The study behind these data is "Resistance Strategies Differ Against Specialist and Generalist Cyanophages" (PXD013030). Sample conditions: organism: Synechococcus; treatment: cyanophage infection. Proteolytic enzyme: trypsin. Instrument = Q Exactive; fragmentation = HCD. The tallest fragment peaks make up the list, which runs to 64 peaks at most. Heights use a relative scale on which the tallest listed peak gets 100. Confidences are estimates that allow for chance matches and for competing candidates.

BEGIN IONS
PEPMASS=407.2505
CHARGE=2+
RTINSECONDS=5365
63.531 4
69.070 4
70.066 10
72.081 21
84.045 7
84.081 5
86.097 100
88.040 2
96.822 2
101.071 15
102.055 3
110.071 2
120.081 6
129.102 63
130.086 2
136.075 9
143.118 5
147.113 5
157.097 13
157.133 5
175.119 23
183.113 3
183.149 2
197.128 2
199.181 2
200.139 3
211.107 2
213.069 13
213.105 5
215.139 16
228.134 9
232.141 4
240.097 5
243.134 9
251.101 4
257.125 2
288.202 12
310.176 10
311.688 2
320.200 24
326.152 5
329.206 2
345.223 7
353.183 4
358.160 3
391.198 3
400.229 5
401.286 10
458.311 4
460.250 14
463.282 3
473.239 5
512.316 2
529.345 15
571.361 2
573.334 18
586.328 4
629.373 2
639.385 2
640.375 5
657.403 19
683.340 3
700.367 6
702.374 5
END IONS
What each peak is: y1 = 175.119, y2 = 288.202, y3 = 401.286, y4 = 529.345, y5 = 657.403, y5^2 = 329.206, b2 = 157.097, b6 = 639.385, y4-NH3 = 512.316, y5-NH3 = 640.375, a2 = 129.102, internal VQ-CO = 200.139, internal VQ = 228.134, internal QQ = 257.125, immonium V = 72.081, immonium Q-NH3 = 84.045, immonium L/I = 86.097, immonium Q = 101.071
Best hit: GVQQLLR, probability 98%
Modified residues: none; Molecular formula: C35H64N12O10; Calculated mass: 812.4868 Da; Mass error: -0.5 ppm; Share of listed intensity explained: 55%; Measured neutral mass: 812.486 Da; Order not shown by the fragments: G1-V2
Likely interfering peptide: LEDLIGR [z=2] - y2 = 232.141, b2 = 243.134, y3 = 345.223, b3 = 358.160, y4 = 458.311, y5 = 573.334, y6 = 702.374